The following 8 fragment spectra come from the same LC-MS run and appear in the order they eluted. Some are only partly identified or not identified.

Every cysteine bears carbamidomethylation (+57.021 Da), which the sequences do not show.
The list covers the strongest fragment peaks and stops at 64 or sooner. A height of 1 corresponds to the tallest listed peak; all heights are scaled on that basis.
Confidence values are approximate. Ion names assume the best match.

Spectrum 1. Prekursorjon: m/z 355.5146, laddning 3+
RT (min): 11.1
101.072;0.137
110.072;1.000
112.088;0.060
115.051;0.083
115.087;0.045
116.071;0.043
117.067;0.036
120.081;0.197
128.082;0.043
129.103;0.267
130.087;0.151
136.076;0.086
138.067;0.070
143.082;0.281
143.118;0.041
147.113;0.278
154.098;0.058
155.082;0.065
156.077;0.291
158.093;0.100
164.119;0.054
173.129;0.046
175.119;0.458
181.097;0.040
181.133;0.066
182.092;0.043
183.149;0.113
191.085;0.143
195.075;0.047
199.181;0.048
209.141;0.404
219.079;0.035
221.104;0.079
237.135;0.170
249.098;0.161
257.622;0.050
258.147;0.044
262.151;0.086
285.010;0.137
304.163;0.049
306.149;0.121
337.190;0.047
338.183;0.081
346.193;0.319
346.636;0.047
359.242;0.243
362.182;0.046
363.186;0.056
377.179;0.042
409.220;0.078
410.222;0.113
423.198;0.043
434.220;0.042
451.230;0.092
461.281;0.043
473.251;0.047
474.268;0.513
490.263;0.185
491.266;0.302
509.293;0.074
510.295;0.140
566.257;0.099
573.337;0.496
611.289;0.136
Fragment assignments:
y1 +R	175.119
y2 +S	262.151
y3 +D	377.179
y4 2+ +H	257.622
y5 +P	611.289
y5 2+	306.149
b2 +GG	115.051
y1-NH3	158.093
imm. Q	101.072
imm. H	110.072
imm. R-NH3	112.088
Putative IDs:
#1 GGQPLPHDSR at M+1 (80%)

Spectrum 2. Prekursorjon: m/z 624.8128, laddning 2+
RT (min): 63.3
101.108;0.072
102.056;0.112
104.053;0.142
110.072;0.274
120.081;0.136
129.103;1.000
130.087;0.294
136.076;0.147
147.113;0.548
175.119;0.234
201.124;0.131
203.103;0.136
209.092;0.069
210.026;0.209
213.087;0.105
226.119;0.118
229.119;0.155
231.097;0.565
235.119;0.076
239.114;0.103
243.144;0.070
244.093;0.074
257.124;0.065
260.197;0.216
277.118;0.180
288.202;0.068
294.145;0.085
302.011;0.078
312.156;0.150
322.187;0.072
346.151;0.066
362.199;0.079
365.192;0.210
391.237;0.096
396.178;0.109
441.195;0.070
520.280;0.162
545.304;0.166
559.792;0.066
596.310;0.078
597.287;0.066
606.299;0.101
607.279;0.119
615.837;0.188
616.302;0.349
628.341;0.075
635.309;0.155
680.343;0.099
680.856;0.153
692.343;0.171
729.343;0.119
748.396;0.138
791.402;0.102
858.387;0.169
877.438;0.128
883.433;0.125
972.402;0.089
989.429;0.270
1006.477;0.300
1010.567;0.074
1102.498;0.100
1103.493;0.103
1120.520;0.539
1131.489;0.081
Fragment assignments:
y1 +K	147.113
y2 +I	260.197
y3 +M	391.237
y4 +E	520.280
y5 +D	635.309
y6 +I	748.396
y7 +E	877.438
y8 +E	1006.477
y9 +N	1120.520
b2 +KN	243.144
b6	729.343
b7 +E	858.387
b8 +M	989.429
b9 +I	1102.498
y1-H2O	129.103
y1-NH3	130.087
y9-NH3	1103.493
b2-NH3	226.119
b5-H2O	596.310
b5-NH3	597.287
b8-NH3	972.402
a1	101.108
precursor-NH3 2+	616.302
internal ID-CO	201.124
internal ID	229.119
internal NE	244.093
imm. E	102.056
imm. M	104.053
Putative IDs:
#1 KNEEIDEMIK (99%)

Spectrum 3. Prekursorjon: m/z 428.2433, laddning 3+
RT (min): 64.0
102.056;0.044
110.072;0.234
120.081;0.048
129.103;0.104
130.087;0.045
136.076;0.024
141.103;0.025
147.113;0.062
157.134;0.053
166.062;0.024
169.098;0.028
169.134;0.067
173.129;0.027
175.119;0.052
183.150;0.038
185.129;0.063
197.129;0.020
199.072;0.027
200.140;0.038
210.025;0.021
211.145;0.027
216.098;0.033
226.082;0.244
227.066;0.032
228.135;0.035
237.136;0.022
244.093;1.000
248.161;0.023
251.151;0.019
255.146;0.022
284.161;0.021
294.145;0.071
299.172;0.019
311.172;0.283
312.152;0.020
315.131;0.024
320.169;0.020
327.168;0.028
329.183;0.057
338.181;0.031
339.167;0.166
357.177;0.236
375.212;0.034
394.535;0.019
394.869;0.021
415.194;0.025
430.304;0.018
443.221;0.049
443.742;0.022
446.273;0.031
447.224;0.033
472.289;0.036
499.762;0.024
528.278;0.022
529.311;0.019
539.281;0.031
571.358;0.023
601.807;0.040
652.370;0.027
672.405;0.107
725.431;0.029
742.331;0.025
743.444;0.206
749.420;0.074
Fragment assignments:
y1 +K	147.113
y2 +T	248.161
y4 +YQ	539.281
y5 +L	652.370
y6 +P	749.420
y6 2+	375.212
y7 2+ +H	443.742
b2 +PV	197.129
b3 +S	284.161
y1-H2O	129.103
y1-NH3	130.087
a2	169.134
imm. H	110.072
imm. Y	136.076
Putative IDs:
#1 PVSLHPLYQTK (95%)

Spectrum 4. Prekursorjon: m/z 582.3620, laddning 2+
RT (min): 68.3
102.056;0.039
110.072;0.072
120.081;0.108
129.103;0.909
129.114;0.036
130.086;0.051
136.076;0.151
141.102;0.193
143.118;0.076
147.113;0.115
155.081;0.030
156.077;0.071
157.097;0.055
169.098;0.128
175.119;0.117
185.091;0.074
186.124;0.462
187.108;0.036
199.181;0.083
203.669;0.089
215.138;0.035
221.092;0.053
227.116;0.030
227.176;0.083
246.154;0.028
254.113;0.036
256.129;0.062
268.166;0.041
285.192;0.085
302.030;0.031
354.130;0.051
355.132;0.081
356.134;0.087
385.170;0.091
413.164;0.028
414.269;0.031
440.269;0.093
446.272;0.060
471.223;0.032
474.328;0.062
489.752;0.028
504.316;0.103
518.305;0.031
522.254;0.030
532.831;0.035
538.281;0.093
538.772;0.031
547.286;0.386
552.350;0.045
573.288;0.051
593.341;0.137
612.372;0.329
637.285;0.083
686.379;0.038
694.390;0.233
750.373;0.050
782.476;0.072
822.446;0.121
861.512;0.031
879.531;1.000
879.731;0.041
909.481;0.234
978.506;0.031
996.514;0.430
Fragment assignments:
y1 +K	147.113
y4 +GPI	414.269
y6 +PT	612.372
y8 +GI	782.476
y9 +P	879.531
y9 2+	440.269
y10 2+ +K	504.316
y11 2+ +G	532.831
b2 +VG	157.097
b3 +K	285.192
b6 +PGI	552.350
y1-NH3	130.086
y9-H2O	861.512
b3-NH3	268.166
a2	129.103
internal PTG	256.129
Putative IDs:
#1 VGKPGIPTGPIK (99%)

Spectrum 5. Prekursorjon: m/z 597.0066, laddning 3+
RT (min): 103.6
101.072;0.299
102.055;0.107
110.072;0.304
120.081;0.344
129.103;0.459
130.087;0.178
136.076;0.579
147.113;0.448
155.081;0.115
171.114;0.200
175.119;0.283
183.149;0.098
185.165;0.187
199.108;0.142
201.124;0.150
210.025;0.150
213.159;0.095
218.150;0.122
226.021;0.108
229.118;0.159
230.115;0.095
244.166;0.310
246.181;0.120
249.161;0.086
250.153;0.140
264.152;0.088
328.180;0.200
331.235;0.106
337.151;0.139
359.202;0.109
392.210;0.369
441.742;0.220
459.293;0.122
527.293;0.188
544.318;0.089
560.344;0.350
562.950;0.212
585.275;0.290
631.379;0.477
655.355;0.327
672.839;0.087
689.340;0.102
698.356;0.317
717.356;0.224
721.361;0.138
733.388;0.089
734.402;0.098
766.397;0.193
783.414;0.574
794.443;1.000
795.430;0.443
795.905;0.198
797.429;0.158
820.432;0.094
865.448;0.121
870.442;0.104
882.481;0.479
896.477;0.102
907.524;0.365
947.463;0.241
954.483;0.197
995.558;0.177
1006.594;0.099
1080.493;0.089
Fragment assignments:
y1 +K	147.113
y2 +A	218.150
y3 +L	331.235
y5 +GA	459.293
y6 +T	560.344
y7 +A	631.379
y8 +Y	794.443
y9 +I	907.524
y10 +V	1006.594
b5	527.293
b5 2+	264.152
b6 +Q	655.355
b6 2+	328.180
b7 +Q	783.414
b7 2+	392.210
b8 +V	882.481
b8 2+	441.742
b9 +I	995.558
y1-H2O	129.103
y1-NH3	130.087
y2-NH3	201.124
b8-NH3	865.448
internal VI-CO	185.165
internal VI	213.159
internal ATG	230.115
imm. Q	101.072
imm. Y	136.076
Putative IDs:
#1 KGQNVQQVIYATGALAK (99%)

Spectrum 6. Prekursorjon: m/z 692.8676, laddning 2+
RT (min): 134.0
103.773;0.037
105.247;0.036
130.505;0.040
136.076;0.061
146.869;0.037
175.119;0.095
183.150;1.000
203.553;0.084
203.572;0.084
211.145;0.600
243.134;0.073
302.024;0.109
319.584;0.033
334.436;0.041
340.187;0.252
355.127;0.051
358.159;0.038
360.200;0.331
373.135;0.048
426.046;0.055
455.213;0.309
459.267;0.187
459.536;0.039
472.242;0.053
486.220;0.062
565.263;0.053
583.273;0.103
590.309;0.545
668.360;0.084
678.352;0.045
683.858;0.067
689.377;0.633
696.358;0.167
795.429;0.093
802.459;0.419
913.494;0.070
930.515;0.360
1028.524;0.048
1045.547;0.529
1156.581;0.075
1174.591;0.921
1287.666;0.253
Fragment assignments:
y1 +R	175.119
y3 +GQ	360.200
y4 +V	459.267
y5 +M	590.309
y6 +V	689.377
y7 +L	802.459
y8 +Q	930.515
y9 +D	1045.547
y10 +E	1174.591
y11 +L	1287.666
b2 +PL	211.145
b3 +E	340.187
b4 +D	455.213
b5 +Q	583.273
b6 +L	696.358
b7 +V	795.429
y8-NH3	913.494
y9-NH3	1028.524
y10-H2O	1156.581
b5-H2O	565.263
b6-H2O	678.352
a2	183.150
a6	668.360
precursor-H2O 2+	683.858
internal LE	243.134
internal EDQ-H2O	355.127
internal LED	358.159
internal EDQ	373.135
internal LEDQ	486.220
Putative IDs:
#1 PLEDQLVMVGQR (99%)

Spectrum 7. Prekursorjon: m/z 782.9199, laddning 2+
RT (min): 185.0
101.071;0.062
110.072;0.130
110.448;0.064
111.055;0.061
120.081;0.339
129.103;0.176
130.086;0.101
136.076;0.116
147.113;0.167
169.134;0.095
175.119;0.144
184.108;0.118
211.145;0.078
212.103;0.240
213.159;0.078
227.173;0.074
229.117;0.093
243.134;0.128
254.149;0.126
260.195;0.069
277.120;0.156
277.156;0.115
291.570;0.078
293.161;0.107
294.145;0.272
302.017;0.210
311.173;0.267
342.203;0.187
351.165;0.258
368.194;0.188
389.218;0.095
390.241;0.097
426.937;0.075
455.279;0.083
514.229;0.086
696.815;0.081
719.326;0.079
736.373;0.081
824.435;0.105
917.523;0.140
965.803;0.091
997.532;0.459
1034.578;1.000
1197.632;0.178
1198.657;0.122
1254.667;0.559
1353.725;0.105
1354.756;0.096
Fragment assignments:
y1 +R	175.119
y6	824.435
y8 +PL	1034.578
y9 +Y	1197.632
y10 +G	1254.667
y11 +V	1353.725
b2 +NP	212.103
b3 +V	311.173
b4 +G	368.194
y5-NH3	736.373
b3-H2O	293.161
b3-NH3	294.145
b4-NH3	351.165
b5-NH3	514.229
a2	184.108
internal PL	211.145
internal PVG	254.149
internal QFL	389.218
imm. Q	101.071
imm. F	120.081
imm. Y	136.076
Putative IDs:
#1 NPVGYPLAW(kyn)QFLR (85%)

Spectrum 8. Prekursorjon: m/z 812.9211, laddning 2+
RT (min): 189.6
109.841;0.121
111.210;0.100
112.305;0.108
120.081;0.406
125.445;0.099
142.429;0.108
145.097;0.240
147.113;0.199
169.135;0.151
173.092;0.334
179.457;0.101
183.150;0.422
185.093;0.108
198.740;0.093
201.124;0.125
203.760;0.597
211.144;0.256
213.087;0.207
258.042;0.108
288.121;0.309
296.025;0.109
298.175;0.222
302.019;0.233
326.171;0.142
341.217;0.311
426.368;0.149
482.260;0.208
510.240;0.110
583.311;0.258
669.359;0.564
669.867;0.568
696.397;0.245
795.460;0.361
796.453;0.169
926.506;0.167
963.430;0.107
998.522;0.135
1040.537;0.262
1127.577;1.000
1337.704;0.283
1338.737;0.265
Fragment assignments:
y1 +K	147.113
y4 +FST	482.260
y5 +T	583.311
y6 +L	696.397
y7 +V	795.460
y8 +M	926.506
y9 +N	1040.537
y10 +S	1127.577
y12 +PL	1337.704
y12 2+	669.359
b2 +TA	173.092
b3 +D	288.121
a2	145.097
internal PL-CO	183.150
internal DP-CO	185.093
internal LS	201.124
internal PL	211.144
internal DP	213.087
internal PLS	298.175
internal DPL	326.171
imm. F	120.081
y12 2+ 13C	669.867
Putative IDs:
#1 TADPLSNMVLTFSTK (99%)

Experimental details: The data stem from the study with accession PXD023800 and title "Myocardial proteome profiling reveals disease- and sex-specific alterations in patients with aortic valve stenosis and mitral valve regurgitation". The origin of the sample is Homo sapiens. Sample details: run type: pooled QC; method: Q Exactive HF-X, label-free data-dependent acquisition, unfractionated. Proteolytic enzyme: trypsin. The spectra were recorded with HCD fragmentation.